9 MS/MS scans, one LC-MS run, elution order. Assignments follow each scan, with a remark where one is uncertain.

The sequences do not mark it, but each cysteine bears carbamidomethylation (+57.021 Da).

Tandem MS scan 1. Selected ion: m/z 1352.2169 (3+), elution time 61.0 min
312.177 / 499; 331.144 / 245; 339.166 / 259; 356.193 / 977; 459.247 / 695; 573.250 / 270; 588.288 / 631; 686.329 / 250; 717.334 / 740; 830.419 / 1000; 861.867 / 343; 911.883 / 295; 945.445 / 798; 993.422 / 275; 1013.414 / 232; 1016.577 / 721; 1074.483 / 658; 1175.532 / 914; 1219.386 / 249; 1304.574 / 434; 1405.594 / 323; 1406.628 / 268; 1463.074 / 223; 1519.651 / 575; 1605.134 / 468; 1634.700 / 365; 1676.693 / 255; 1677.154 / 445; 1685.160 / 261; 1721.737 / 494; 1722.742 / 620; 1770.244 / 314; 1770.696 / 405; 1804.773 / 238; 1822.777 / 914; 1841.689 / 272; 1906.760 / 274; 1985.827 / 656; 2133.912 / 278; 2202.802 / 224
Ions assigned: 312.177: y2 +HR, 459.247: y3 +F, 588.288: y4 +E, 717.334: y5 +E, 830.419: y6 +I, 945.445: y7 +D, 1074.483: y8 +E, 1175.532: y9 +T, 1304.574: y10 +E, 1519.651: y12 +NT, 1634.700: y13 +D, 1721.737: y14 +S, 1822.777: y15 +T, 911.883: y15²⁺, 1985.827: y16 +Y, 993.422: y16²⁺, 1605.134: y27²⁺, 1685.160: y28²⁺ +C, 1906.760: y32²⁺, 356.193: b3 +NQL, 573.250: b5 +CG, 686.329: b6 +L, 1804.773: y15-H2O, 1841.689: y31-NH3²⁺, 339.166: b3-NH3, 331.144: LCG internal, 1722.742: y14 iso1
Possible sequences: {"NQLCGLCGN[+0.9840]NDDESTNEFYTSDNTETEDIEEFHR": "very low, 35%", "NQLCGLCGNNDDESTN[+0.9840]EFYTSDNTETEDIEEFHR": "very low, 30%", "NQLCGLCGNN[+0.9840]DDESTNEFYTSDNTETEDIEEFHR": "very low, 25%"}
Too few site-determining ions to place the modification firmly.
Observed mass: 4053.629 Da

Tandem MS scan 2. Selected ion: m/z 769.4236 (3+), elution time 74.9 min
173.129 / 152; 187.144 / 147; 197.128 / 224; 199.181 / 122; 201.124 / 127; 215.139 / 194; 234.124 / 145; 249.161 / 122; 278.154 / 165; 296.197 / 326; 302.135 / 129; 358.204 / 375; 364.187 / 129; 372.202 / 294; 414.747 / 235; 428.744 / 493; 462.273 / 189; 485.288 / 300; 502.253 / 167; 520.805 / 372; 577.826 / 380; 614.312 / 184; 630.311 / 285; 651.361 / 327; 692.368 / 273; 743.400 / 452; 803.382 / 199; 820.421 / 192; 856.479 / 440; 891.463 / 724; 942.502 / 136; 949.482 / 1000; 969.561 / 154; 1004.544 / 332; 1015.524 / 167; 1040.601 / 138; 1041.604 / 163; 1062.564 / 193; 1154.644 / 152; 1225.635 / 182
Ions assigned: 278.154: y2 +MK, 462.273: y4 +AL, 692.368: y6 +TE, 820.421: y7 +Q, 891.463: y8 +A, 1004.544: y9 +L, 502.253: b5, 630.311: b6 +Q, 743.400: b7 +I, 372.202: b7²⁺, 856.479: b8 +L, 428.744: b8²⁺, 969.561: b9 +L, 485.288: b9²⁺, 1040.601: b10 +A, 520.805: b10²⁺, 1154.644: b11 +N, 577.826: b11²⁺, 651.361: b12²⁺ +F, 302.135: TEA internal, 1041.604: b10 iso1
Possible sequences: {"GGLHHQILLANFLAQTEALMK as its M+1 isotope": "very high, 99%"}
Modifications: none
Bond coverage: 13 of 20
Observed mass: 2305.249 Da (M+1 peak)

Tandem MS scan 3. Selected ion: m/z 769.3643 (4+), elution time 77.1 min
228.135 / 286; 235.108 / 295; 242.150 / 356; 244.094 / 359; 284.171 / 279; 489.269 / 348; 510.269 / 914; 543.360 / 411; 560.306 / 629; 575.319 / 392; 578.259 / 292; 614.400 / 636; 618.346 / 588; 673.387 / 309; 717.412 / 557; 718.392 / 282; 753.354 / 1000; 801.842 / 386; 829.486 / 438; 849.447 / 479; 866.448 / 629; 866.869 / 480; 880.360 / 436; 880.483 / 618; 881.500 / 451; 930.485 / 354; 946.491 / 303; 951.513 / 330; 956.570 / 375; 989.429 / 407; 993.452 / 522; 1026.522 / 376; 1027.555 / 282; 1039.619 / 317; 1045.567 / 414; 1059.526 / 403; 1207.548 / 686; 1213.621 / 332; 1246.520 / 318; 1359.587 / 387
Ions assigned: 284.171: y2 +HK, 510.269: y4 +PE, 753.354: y7 +GAD, 866.448: y8 +L, 1246.520: b11, 1359.587: b12 +I, 801.842: b14²⁺ +QD, 244.094: GAD internal
Possible sequences: {"TPTADNHYSCVIQDELYSILGADPEHK as its M+1 isotope": "high, 90%"}
Modifications: only the fixed ones
Bond coverage: 7 of 26
Observed mass: 3073.428 Da (M+1 peak)
Looks chimeric with: LQEMMENLIQANENNELEEQIADLNK [z=4] - 242.150: b2, 489.269: y4, 560.306: y5, 673.387: y6, 930.485: y8, 1059.526: y9

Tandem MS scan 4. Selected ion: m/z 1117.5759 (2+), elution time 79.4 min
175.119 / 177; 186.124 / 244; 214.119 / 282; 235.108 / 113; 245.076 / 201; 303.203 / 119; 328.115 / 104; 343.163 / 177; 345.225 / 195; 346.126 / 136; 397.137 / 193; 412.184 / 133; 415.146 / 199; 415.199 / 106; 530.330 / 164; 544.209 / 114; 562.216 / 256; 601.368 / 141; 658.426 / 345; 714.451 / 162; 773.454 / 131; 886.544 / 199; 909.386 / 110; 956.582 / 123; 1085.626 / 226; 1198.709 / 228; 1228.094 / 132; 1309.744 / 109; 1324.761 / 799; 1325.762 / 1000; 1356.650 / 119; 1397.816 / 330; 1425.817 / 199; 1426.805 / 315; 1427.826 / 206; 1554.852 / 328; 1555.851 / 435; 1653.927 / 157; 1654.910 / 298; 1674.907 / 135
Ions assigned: 175.119: y1 +R, 345.225: y3 +AV, 658.426: y6 +LSI, 773.454: y7 +D, 886.544: y8 +L, 1324.761: y12, 1425.817: y13 +T, 1554.852: y14 +E, 1653.927: y15 +V, 245.076: b2 +DE, 346.126: b3 +T, 909.386: b8, 328.115: b3-H2O, 415.146: b4-H2O, 562.216: b5-H2O, 1325.762: y12 iso1, 1555.851: y14 iso1
Possible sequences: {"DETSFVETPNNILDLSIAVR as its M+1 isotope": "very high, 99%"}
Modifications: none
Bond coverage: 11 of 19
Observed mass: 2233.137 Da (M+1 peak)

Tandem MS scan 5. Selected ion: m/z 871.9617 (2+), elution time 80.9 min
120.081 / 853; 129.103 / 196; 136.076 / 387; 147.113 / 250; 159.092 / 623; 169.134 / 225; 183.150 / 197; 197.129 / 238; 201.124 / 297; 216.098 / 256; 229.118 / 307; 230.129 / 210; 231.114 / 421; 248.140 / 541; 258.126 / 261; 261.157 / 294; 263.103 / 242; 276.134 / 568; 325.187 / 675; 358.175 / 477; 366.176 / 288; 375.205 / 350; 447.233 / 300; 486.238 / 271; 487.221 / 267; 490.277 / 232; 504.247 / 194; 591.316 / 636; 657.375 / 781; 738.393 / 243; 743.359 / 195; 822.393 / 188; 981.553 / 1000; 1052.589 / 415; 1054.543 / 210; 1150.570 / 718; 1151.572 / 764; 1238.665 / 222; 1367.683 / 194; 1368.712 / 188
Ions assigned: 147.113: y1 +K, 447.233: y3 +NW, 657.375: y5 +PL, 981.553: y8 +PLN, 1052.589: y9 +A, 1238.665: y10 +W, 1367.683: y11 +E, 276.134: b2 +QF, 375.205: b3 +V, 504.247: b4 +E, 129.103: y1-H2O, 258.126: b2-H2O, 358.175: b3-NH3, 486.238: b4-H2O, 487.221: b4-NH3, 743.359: b6-H2O, 248.140: a2, 201.124: VE-CO internal, 229.118: VE internal, 325.187: PLN internal, 120.081: F immonium, 159.092: W immonium
Possible sequences: {"QFVEWAPLNPLNWK as its M+1 isotope": "very high, 99%"}
Modifications: none
Bond coverage: 8 of 13
Observed mass: 1741.909 Da (M+1 peak)

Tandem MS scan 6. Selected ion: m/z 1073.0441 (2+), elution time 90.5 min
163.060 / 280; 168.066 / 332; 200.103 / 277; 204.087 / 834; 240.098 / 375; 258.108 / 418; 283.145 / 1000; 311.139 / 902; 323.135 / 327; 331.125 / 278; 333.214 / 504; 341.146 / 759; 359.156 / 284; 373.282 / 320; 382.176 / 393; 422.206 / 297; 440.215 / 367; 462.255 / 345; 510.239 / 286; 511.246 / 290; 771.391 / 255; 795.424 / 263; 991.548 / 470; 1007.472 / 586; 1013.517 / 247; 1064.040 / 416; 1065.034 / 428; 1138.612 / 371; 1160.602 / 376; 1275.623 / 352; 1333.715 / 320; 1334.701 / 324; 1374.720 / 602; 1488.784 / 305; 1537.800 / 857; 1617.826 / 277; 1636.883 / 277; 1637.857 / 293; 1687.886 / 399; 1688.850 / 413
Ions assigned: 333.214: y3 +SVK, 462.255: y4 +E, 795.424: y7 +SFV, 991.548: y9 +PV, 1138.612: y10 +F, 1275.623: y11 +D[+21.9819], 258.108: b2 +EQ, 359.156: b3 +T, 771.391: b7, 1007.472: b9 +VD[+21.9819], 240.098: b2-H2O, 341.146: b3-H2O, 440.215: b4-H2O, 511.246: b5-H2O, 1064.040: p-H2O²⁺
Possible sequences: {"EQTVAELVDFPVSFVESVK + a sodium ion in place of a proton (+21.982 Da) (site open)": "high, 90%"}
Observed mass: 2144.074 Da

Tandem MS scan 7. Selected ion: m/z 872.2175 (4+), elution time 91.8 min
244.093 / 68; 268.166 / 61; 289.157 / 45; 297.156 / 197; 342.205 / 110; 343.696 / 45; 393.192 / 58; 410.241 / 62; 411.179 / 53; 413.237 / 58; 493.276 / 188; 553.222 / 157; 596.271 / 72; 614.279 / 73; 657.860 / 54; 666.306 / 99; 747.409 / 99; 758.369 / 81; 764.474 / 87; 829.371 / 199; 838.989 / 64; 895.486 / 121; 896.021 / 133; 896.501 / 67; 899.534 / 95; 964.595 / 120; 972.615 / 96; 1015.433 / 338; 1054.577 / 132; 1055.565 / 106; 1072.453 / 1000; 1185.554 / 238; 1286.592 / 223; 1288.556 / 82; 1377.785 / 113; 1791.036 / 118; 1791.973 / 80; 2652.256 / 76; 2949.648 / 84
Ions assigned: 393.192: y3 +SMR, 553.222: y4 +C, 666.306: y5 +I, 829.371: y6 +Y, 1015.433: y8 +GE, 1072.453: y9 +G, 1185.554: y10 +I, 1286.592: y11 +T, 342.205: b3 +IDL, 413.237: b4 +A, 244.093: QD internal, 297.156: PQA internal, 410.241: IPQA internal
Possible sequences: {"IDLAQDGLSIANVRPLIPQALTIGGEYICSMR as its M+1 isotope": "high, 85%"}
Modifications: only the fixed ones
Bond coverage: 10 of 31
Observed mass: 3484.841 Da (M+1 peak)

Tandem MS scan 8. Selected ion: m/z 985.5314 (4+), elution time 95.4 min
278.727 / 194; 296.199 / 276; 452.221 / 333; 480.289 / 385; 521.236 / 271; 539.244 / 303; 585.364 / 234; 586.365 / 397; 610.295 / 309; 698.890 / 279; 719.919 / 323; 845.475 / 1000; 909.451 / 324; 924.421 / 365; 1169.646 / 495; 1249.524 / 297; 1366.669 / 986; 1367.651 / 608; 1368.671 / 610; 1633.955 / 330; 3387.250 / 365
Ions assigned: 585.364: y5, 845.475: y7 +PY, 1633.955: y15, 610.295: b10²⁺, 1366.669: b11 +F, 296.199: VPV internal, 539.244: PPEQS internal, 586.365: y5 iso1
Possible sequences: {"MPYYTAIHELFPPEQSLWVPVPSPVVLPYPIDLK as its M+3 isotope": "low, 60%"}
Observed mass: 3938.096 Da (M+3 peak)

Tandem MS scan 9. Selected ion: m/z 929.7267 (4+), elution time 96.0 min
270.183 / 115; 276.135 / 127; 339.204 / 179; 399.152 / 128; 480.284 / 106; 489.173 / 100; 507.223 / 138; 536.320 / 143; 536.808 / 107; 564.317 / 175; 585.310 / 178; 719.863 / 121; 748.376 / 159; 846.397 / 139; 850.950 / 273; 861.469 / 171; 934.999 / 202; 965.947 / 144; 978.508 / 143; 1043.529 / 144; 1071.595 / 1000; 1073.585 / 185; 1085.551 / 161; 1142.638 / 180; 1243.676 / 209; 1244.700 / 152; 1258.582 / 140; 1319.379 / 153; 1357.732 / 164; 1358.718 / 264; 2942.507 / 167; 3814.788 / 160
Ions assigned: 585.310: y5, 748.376: y6 +Y, 861.469: y7 +L, 1071.595: y9 +PI, 1142.638: y10 +A, 1243.676: y11 +T, 1357.732: y12 +N, 564.317: b5, 536.320: a5, 339.204: PQI internal
Possible sequences: {"VFFGIVDYEDAPQIFQQMNLNTAPILYHFGPK as its M+3 isotope": "moderate, 80%"}
Observed mass: 3714.878 Da (M+3 peak)

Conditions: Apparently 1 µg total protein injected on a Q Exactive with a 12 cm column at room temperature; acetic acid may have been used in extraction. The enzyme used for digestion was trypsin. Fragmentation technique: HCD.